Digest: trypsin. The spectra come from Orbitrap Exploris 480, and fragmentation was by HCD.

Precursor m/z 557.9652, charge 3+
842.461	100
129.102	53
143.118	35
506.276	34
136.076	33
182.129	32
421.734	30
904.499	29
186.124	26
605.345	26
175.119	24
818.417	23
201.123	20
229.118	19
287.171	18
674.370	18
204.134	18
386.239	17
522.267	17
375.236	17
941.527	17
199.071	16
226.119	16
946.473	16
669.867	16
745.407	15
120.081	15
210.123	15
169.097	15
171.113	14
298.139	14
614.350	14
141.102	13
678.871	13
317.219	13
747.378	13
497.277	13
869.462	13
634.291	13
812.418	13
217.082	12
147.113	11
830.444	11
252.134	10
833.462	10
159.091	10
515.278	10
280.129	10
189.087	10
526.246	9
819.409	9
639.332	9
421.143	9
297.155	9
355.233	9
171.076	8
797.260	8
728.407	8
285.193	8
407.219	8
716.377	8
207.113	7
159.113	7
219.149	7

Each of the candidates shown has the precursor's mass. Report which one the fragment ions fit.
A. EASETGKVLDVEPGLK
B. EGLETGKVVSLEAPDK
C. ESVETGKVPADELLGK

C
Matched b and y ions stand at 3 for A, 1 for B and 13 for C.

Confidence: 0.99
Labelled peaks: 129.102 = y1-18; 147.113 = y1; 159.113 = y3^2; 186.124 = y2-18; 189.087 = a2; 199.071 = b2-18; 204.134 = y2; 217.082 = b2; 285.193 = int GKV; 287.171 = int TGK; 298.139 = b3-18; 317.219 = y3; 386.239 = int TGKV; 421.734 = y8^2; 605.345 = y12-18^2; 614.350 = y12^2; 639.332 = int PADELL; 669.867 = y13-18^2; 674.370 = y6; 678.871 = y13^2; 728.407 = y14^2; 745.407 = y7; 812.418 = b8-18; 842.461 = y8; 941.527 = y9